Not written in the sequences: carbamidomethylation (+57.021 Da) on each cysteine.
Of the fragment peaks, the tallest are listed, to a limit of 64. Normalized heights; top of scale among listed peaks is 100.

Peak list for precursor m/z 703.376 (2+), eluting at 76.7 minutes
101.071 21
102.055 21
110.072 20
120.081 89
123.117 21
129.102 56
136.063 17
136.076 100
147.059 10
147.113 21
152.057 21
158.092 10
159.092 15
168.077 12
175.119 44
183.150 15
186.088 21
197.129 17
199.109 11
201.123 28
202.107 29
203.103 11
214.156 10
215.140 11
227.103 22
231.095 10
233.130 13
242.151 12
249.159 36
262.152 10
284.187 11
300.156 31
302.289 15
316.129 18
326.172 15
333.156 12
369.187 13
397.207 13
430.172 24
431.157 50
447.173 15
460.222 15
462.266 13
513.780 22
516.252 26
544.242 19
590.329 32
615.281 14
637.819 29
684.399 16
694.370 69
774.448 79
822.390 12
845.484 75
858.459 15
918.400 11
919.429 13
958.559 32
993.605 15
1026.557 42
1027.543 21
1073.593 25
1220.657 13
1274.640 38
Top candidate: QGFDLAAIQSLSR
Certainty: very high
Could also be: none close
Modifications: none
Molecular formula: C61H100N18O20
Matched intensity: 48%
Cleavages seen: 9 of 12
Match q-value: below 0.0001
Source protein: Uncharacterized protein (Esi_0049_0027, D7G2W5)
Position in protein: 227-239
Observed mass: 1404.737 Da
Order taken from the database: Q1-G2, A7-I8, S10-L11
Ion assignments:
- 101.071: a1
- 120.081: imm(F)
- 158.092: a2
- 168.077: b2-H2O
- 175.119: y1
- 186.088: b2
- 201.123: SL internal
- 214.156: IQ-CO internal
- 242.151: IQ internal
- 262.152: y2
- 300.156: DLA internal
- 316.129: b3-NH3
- 333.156: b3
- 430.172: b4-H2O
- 431.157: b4-NH3
- 462.266: y4
- 544.242: b5-NH3
- 590.329: y5
- 615.281: b6-NH3
- 694.370: prec-H2O 2+
- 774.448: y7
- 845.484: y8
- 958.559: y9
- 1073.593: y10
- 1220.657: y11

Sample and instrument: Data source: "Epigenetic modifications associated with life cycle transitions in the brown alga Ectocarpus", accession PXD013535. The sample originates from Ectocarpus siliculosus. The sample: strain: Ec32; material: histones from isolated nuclei; extract: acid-extracted histones, SDS-PAGE gel band, protease digest. Cleavage enzyme: trypsin. Tandem mass spectra were obtained on Q Exactive HF-X by means of HCD fragmentation.